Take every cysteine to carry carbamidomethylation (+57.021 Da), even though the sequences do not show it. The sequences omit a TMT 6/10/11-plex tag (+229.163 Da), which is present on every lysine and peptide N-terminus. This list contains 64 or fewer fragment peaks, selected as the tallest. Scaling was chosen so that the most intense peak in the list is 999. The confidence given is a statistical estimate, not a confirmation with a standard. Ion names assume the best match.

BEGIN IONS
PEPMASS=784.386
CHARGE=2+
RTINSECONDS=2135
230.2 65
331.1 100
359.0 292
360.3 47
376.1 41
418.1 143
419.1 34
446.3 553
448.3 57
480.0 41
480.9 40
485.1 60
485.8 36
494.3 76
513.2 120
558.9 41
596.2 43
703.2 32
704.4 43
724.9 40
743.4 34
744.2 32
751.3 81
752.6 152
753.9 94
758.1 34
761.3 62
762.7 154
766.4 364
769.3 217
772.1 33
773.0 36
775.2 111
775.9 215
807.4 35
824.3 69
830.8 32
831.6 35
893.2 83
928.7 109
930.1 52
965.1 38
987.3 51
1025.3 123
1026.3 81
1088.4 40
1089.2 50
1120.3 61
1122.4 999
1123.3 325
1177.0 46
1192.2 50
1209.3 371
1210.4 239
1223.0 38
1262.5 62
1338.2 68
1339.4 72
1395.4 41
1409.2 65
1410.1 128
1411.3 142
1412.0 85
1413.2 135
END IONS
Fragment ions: a1+ = 331.1; b1+ = 359.0; y3-NH3+ = 376.1; a2+ = 418.1; b2+ = 446.3; y4+ = 480.0; y9++ = 513.2; y6+ = 744.2; precursor-H2O++ = 775.2; b6+ = 824.3; b7+ = 987.3; y9+ = 1025.3; y9+ iso1 = 1026.3; b8+ = 1088.4; y10+ = 1122.4; y10+ iso1 = 1123.3; y11+ = 1209.3; y11+ iso1 = 1210.4; b10+ = 1262.5
Potential peptides:
* ESPPPSYTSSMR, probability 0.99
Modifications: only the fixed ones
Chemical formula: C64[13C]4H107N16[15N]O23S
Intensity explained: 52%

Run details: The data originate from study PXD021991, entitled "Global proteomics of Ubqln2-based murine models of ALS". Organisms in this study: Homo sapiens and Mus musculus. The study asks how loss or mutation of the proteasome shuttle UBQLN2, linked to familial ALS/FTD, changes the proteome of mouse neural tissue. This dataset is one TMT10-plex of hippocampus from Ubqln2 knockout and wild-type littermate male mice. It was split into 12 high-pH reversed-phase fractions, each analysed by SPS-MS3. Experimental condition: material: hippocampus; tmt channels: Ubqln2 knockout and wild type littermates mixed; method: TMT10-plex SPS-MS3, Orbitrap Fusion; fraction: 7. Proteolytic enzyme: trypsin. The spectra were recorded with CID fragmentation. Low-resolution MS/MS; allow 0.5 m/z on fragment masses.